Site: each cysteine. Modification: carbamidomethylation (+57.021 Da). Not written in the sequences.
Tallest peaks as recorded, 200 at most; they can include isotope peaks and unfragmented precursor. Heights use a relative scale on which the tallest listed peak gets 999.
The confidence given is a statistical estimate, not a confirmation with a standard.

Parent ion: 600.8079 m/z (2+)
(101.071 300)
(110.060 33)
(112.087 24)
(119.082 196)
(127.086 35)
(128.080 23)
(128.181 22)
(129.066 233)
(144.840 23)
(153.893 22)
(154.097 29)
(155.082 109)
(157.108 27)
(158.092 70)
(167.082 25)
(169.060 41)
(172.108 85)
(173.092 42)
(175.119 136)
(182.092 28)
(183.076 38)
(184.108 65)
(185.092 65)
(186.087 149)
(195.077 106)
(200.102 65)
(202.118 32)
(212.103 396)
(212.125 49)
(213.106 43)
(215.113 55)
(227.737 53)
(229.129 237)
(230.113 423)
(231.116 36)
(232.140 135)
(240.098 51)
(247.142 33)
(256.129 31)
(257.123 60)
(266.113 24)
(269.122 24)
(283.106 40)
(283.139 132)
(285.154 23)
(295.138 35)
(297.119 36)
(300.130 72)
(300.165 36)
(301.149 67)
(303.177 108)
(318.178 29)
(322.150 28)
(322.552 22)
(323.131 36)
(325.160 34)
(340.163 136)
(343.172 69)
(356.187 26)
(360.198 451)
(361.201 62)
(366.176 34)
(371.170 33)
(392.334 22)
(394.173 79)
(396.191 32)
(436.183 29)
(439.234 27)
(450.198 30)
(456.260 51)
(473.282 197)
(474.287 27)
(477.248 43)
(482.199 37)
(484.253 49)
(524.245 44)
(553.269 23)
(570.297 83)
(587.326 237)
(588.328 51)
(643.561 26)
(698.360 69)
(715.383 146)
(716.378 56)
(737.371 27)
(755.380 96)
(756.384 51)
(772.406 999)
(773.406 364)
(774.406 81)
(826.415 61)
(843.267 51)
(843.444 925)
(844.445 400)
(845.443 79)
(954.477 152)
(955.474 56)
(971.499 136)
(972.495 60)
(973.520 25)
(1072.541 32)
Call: GATQAGQNLGAGR
Chance of being right: 0.99
Alternatives: none in contention
Modifications: none | Molecular formula: C47H81N19O18 | Theoretical neutral mass: 1199.6007 Da | Matched intensity: 78% | Protein: Muscle-specific protein 20 (Mp20, P14318) | Observed mass: 1199.601 Da | Order taken from the database: G1-A2
Marked peaks: a2 (101.071), imm R-NH3 (112.087), b2 (129.066), int AT-H2O (155.082), y1-H2O (157.108), y1-NH3 (158.092), int QA-CO (172.108), int AT (173.092), y1 (175.119), int GQ (186.087), int QA (200.102), a3 (202.118), b3-H2O (212.103), b3-H2O isotope (213.106), y2-NH3 (215.113), b3 (230.113), b3 isotope (231.116), y2 (232.140), int QAG (257.123), int ATQ-H2O (283.139), int NLG (285.154), int GQN (300.130), int ATQ (301.149), y3 (303.177), b4-H2O (340.163), y4-NH3 (343.172), y4 (360.198), y4 isotope (361.201), int AGQN (371.170), y5-NH3 (456.260), y5 (473.282), y5 isotope (474.287), y6-NH3 (570.297), y6 (587.326), y6 isotope (588.328), y7-NH3 (698.360), y7 (715.383), y8-NH3 (755.380), y8-NH3 isotope (756.384), y8 (772.406), y8 isotope (773.406), y8 2nd isotope (774.406), y9-NH3 (826.415), y9 (843.444), y9 isotope (844.445), y9 2nd isotope (845.443), y10-NH3 (954.477), y10-NH3 isotope (955.474), y10 (971.499), y10 isotope (972.495), y11 (1072.541)

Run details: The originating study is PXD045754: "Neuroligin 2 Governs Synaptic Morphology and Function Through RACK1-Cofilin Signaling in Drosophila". Sample source (organism): Drosophila melanogaster. The study asks how Drosophila Neuroligin 2 (DNlg2) controls F-actin assembly at the neuromuscular junction. Mass spectrometry was used to find DNlg2-interacting proteins. One experiment used GFP-Trap pull-down of EGFP-tagged DNlg2 against a GFP-only control. The other used GST pull-downs of the extracellular and intracellular DNlg2 fragments incubated with adult fly head lysate. Sample conditions: extract: affinity pull-down. Cleaved with trypsin. Acquisition: HCD on Q Exactive.